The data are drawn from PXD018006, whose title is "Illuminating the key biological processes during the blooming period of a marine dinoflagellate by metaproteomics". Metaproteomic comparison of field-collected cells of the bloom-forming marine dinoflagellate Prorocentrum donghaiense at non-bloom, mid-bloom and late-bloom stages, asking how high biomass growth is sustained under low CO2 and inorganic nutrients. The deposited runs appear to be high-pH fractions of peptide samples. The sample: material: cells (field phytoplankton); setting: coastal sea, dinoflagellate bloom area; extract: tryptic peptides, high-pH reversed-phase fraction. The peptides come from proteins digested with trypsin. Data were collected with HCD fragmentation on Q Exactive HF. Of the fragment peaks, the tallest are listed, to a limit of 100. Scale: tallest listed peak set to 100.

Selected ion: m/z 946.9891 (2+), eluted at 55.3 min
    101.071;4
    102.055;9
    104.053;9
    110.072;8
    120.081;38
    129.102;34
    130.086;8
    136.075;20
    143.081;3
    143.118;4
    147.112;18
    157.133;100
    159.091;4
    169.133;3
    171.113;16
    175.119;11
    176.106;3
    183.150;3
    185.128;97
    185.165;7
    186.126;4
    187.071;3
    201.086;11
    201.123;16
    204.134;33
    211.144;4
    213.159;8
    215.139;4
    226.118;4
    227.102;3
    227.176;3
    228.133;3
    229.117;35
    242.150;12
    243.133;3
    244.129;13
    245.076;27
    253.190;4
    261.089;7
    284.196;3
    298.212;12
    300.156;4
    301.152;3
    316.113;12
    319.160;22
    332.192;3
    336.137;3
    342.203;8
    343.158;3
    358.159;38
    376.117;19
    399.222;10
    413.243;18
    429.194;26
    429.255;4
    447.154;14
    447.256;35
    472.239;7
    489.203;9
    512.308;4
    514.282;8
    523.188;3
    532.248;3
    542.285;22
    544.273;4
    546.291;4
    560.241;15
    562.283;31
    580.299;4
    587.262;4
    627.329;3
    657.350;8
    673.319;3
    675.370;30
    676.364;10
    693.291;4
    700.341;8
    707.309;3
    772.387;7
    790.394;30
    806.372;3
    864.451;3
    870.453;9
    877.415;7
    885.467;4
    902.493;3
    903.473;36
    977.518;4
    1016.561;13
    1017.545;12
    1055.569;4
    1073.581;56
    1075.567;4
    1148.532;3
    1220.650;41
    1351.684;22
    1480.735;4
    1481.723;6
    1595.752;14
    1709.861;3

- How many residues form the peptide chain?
  17 amino acid residues.

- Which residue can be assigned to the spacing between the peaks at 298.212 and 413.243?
  The distance between the peaks is 115.031, which fits the residue mass of aspartate (D), 115.027.

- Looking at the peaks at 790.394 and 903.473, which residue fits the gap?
  The two peaks differ by 113.079; this matches leucine or isoleucine (L/I), residue mass 113.084.

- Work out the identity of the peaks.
  147.112 y1 +K; 204.134 y2 +G; 319.160 y3 +D; 447.256 y4 +K; 562.283 y5 +D; 675.370 y6 +I; 790.394 y7 +D; 903.473 y8 +L; 1016.561 y9 +L; 1073.581 y10 +G; 1220.650 y11 +F; 1351.684 y12 +M; 1480.735 y13 +E; 1595.752 y14 +D; 185.128 b2 +AI; 298.212 b3 +I; 413.243 b4 +D; 542.285 b5 +E; 673.319 b6 +M; 877.415 b8 +FG; 129.102 y1-H2O; 130.086 y1-NH3; 301.152 y3-H2O; 544.273 y5-H2O; 657.350 y6-H2O; 772.387 y7-H2O; 885.467 y8-H2O; 1055.569 y10-H2O; 157.133 a2; 143.118 int GL-CO; 171.113 int GL; 201.123 int ID-CO; 227.176 int II; 229.117 int ID; 244.129 int DK; 245.076 int DE; 261.089 int EM; 284.196 int GLL; 336.137 int MFG; 342.203 int IID; 358.159 int IDE; 376.117 int DEM; 399.222 int GLLD; 472.239 int DIDK; 489.203 int IDEM; 523.188 int DEMF; 102.055 E immonium; 104.053 M immonium; 120.081 F immonium

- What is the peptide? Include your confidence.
  - AIIDEMFGLLDIDKDGK (confidence 0.99)

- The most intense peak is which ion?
  Peak at m/z 157.133, assigned a2: the first 2 residues (AI), charge 1+, minus CO.

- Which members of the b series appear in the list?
  b2, b3, b4, b5, b6 and b8.

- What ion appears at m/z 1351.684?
  m/z 1351.684 is y12: the last 12 residues (MFGLLDIDKDGK), charge 1+.